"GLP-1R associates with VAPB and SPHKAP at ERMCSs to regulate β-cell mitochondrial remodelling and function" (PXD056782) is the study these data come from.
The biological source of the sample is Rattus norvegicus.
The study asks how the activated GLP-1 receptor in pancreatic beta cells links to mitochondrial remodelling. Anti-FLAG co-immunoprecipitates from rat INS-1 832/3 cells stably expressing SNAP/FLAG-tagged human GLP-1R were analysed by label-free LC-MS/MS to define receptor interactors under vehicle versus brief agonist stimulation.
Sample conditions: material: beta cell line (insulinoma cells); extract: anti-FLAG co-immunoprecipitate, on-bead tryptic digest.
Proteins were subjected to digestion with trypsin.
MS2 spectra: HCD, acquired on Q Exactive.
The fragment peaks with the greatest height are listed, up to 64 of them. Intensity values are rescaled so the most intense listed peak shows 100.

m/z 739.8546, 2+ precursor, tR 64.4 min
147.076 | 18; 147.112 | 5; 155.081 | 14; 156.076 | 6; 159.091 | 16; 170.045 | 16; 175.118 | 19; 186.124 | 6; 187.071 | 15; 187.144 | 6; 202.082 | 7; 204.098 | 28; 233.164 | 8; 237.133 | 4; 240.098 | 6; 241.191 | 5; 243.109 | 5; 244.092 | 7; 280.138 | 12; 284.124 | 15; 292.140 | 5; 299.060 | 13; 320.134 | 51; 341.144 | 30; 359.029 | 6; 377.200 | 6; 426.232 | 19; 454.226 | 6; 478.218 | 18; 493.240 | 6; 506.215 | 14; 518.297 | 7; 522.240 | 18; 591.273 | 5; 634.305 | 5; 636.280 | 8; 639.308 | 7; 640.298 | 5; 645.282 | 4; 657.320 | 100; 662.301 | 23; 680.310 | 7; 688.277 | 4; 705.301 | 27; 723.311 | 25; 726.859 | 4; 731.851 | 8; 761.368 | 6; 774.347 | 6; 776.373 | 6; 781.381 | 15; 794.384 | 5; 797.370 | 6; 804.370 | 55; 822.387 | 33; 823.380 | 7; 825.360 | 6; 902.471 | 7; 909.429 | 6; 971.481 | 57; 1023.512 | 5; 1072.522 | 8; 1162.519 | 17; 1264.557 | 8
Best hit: (+43.01)-VHNQNSVPGEGLGQ
ID confidence: 85%
Mods: carbamylation on the N-terminus; Elemental formula: C60H95N21O23; Calculated monoisotopic mass: 1477.6910 Da; Explained intensity: 51%; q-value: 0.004; Measured neutral mass: 1477.695 Da
Fragment ions: y1 (147.08); internal PG (155.08); y2-NH3 (187.07); internal NS (202.08); y2 (204.10); internal NQ (243.11); internal GEG (244.09); b2 (280.14); internal PGE (284.12); internal PGEG (341.14); internal PGEGL (454.23); b4 (522.24); b5 (636.28); y7-H2O (639.31); y7-NH3 (640.30); y7 (657.32); b6-H2O (705.30); b6 (723.31); a7 (794.38); b7-H2O (804.37); b7 (822.39); b11 (1162.52)